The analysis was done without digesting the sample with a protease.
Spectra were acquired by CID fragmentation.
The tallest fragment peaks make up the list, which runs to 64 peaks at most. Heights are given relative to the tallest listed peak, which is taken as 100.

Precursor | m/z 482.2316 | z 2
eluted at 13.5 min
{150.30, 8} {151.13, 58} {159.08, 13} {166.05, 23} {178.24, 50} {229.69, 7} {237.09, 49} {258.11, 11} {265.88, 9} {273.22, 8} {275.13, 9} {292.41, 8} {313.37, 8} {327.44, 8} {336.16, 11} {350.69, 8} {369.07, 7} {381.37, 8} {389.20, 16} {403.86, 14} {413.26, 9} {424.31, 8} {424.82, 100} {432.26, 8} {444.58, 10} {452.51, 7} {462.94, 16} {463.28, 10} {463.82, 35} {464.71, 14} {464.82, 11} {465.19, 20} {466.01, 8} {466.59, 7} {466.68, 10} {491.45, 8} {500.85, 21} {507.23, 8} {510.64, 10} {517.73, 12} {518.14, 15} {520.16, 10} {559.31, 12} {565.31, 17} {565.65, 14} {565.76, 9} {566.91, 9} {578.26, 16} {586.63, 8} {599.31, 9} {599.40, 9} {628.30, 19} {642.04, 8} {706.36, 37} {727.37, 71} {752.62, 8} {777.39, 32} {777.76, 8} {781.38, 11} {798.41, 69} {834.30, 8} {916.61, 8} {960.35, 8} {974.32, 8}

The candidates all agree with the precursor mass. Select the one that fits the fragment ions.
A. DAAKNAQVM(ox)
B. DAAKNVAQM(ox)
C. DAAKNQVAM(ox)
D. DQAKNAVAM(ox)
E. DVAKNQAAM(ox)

DAAKNQVAM(ox), choice C. The b and y ion matches total 7 for A, 8 for B, 11 for C, 6 for D and 4 for E.

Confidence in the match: confident
Assigned peaks: y1 at 166.05, y2 at 237.09, y3 at 336.16, y5 at 578.26, y6 at 706.36, y7 at 777.39, y7^2 at 389.20, b3 at 258.11, b6 at 628.30, b7 at 727.37, b8 at 798.41, b8-NH3 at 781.38, a2 at 159.08